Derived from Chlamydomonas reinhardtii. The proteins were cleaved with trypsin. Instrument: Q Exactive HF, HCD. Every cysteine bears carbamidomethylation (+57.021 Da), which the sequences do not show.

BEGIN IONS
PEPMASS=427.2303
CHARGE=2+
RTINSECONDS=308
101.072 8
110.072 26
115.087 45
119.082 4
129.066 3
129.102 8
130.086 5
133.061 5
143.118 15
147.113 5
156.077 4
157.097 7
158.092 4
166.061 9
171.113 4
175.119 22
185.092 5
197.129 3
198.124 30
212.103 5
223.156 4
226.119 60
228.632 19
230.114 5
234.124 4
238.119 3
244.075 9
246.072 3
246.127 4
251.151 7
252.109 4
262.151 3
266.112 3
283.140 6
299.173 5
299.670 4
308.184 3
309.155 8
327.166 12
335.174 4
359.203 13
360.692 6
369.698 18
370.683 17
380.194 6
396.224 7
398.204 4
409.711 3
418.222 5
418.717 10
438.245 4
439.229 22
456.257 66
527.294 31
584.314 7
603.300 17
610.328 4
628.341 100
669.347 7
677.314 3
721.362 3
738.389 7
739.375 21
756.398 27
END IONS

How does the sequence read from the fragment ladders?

The neutral mass is 852.446 Da for the 2+ precursor at m/z 427.2303.

The y-ion series, read from the C-terminus, with a start of 19.018 (water plus a proton):
y1 175.119: +156.101 = R
y2 262.151: +87.032 = S
y3 359.203: +97.052 = P
y4 456.257: +97.054 = P
y5 527.294: +71.037 = A
y6 628.341: +101.047 = T
y7 756.398: +128.057 = Q
The whole peptide (MH+) lies 97.06 above the last y ion, matching P

Start at 1.007 (a proton) and follow the b series from the N-terminus:
b2 226.119: +225.112 = a gap (could be P + Q, in either order)
b3 327.166: +101.047 = T
b4 398.204: +71.038 = A

The matched peptide reads PQTAPPSR and has a calculated mass of 852.445 Da.

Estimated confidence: near certain
Annotation:
- imm. Q, 101.07
- int(PS-CO), 157.10
- y1-NH3, 158.09
- y1, 175.12
- int(PS), 185.09
- a2, 198.12
- int(QT-H2O), 212.10
- b2, 226.12
- y4^2+, 228.63
- int(QT), 230.11
- y2, 262.15
- a3, 299.17
- b3-H2O, 309.16
- b3, 327.17
- y3, 359.20
- y7-H2O^2+, 369.70
- b4-H2O, 380.19
- b4, 398.20
- parent-H2O^2+, 418.22
- parent-NH3^2+, 418.72
- y4-H2O, 438.25
- y4-NH3, 439.23
- y4, 456.26
- y5, 527.29
- y6-H2O, 610.33
- y6, 628.34
- y7-H2O, 738.39
- y7-NH3, 739.38
- y7, 756.40